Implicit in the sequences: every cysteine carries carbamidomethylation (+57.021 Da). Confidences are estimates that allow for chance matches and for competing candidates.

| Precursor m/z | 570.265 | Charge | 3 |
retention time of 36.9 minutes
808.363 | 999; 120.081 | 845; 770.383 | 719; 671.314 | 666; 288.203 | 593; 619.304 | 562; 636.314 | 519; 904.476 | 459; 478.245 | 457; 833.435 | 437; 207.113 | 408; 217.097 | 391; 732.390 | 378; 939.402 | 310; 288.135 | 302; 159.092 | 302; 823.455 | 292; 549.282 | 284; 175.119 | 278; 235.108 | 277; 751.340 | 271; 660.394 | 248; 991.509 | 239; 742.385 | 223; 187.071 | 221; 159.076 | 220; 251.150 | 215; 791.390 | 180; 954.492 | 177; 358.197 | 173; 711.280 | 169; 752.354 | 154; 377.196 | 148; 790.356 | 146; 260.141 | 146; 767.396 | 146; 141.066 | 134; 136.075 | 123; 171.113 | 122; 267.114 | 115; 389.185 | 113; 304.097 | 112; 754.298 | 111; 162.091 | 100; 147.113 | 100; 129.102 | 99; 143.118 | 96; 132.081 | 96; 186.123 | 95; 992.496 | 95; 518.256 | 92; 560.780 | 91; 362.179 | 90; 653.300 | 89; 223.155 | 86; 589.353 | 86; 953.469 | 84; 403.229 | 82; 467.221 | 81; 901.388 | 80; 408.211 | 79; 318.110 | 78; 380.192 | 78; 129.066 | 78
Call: HLESFGVMGDSATAMR
Est. probability: 0.99
PTMs: none | Chemical formula: C71H113N21O24S2 | Matched intensity: 46% | Residues whose order the peaks leave open: H1-L2, F5-G6, A14-M15
Annotation: y(1) (175.119), y(3) (377.196), y(4) (478.245), y(5) (549.282), y(6) (636.314), y(7) (751.340), y(8) (808.363), y(9) (939.402), b(2) (251.150), b(3) (380.192), b(4) (467.221), b(6) (671.314), b(7) (770.383), y(8)-H2O (790.356), b(3)-H2O (362.179), b(6)-H2O (653.300), a(2) (223.155), a(7) (742.385), internal SA-H2O (141.066), internal SA (159.076), internal MGD (304.097), immonium F (120.081)
Probable co-eluting peptide: FSATLTDDIR [z=2] - b(2) (235.108), y(2) (288.203), y(3) (403.229), y(4) (518.256), y(5) (619.304), y(6) (732.390), y(7) (833.435), y(8) (904.476), y(9) (991.509)

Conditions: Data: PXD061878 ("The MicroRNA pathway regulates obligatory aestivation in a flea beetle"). Organism(s): Psylliodes chrysocephalus. Sample details: material: whole body, adult females (pool of 4). Protease for the digest: trypsin. Instrument and fragmentation method: Q Exactive, HCD.